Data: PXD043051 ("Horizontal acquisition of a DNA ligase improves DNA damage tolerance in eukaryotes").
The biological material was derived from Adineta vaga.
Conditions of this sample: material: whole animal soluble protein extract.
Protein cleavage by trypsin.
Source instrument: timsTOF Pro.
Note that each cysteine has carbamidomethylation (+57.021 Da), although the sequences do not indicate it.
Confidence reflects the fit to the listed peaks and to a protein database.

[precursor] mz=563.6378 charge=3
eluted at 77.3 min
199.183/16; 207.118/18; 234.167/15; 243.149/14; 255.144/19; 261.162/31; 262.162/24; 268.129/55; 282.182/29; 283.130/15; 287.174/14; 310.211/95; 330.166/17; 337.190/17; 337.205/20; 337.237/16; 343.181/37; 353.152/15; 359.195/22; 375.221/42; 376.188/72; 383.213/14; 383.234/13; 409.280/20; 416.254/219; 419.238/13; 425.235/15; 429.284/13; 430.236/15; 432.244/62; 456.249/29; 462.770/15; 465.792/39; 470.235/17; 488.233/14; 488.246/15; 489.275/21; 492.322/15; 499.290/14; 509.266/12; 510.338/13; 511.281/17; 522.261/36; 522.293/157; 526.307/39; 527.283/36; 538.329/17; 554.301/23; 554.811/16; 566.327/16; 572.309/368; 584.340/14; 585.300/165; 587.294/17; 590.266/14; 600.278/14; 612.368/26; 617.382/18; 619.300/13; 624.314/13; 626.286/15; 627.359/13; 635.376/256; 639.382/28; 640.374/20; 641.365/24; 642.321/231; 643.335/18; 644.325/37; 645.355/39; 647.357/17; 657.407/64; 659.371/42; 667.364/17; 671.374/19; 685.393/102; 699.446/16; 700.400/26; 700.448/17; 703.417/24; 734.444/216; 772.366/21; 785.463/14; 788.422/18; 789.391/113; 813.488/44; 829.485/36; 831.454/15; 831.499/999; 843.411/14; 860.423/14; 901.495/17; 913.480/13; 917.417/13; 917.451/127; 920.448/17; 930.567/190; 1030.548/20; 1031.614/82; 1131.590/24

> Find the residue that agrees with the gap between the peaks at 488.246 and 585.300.
The interval measures 97.054 and matches proline (P), residue mass 97.053.

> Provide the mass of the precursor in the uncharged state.
1687.892 Da. Working: subtract the proton mass 1.00728 from the m/z, then multiply by 3.

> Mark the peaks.
488.246 → y4
585.300 → y5 +P
642.321 → y6 +G
789.391 → y7 +F
860.423 → y8 +A
917.451 → y9 +G
1030.548 → y10 +I
1131.590 → y11 +T
788.422 → y15^2
261.162 → b2 +LF
659.371 → b6
829.485 → b8 +IG
255.144 → y2-NH3
470.235 → y4-H2O
624.314 → y6-H2O
772.366 → y7-NH3
843.411 → y8-NH3
243.149 → b2-H2O
641.365 → b6-H2O

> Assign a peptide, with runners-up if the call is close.
LFIPSTIGAFGPESPR
Estimated confidence: 99%
Also possible: none found

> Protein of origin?
L-threonine 3-dehydrogenase, mitochondrial (JYZ213_LOCUS32070, A0A815DFY0, Adineta steineri), residues 134 to 149 (other genes whose proteins hold it: 4).

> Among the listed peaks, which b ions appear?
b2, b6 and b8.

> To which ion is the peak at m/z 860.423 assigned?
The annotation at m/z 860.423 is y8, which stands for the last 8 residues (AFGPESPR), charge 1+.

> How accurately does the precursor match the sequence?
The error is -1.1 ppm relative to the theoretical m/z of 563.6384.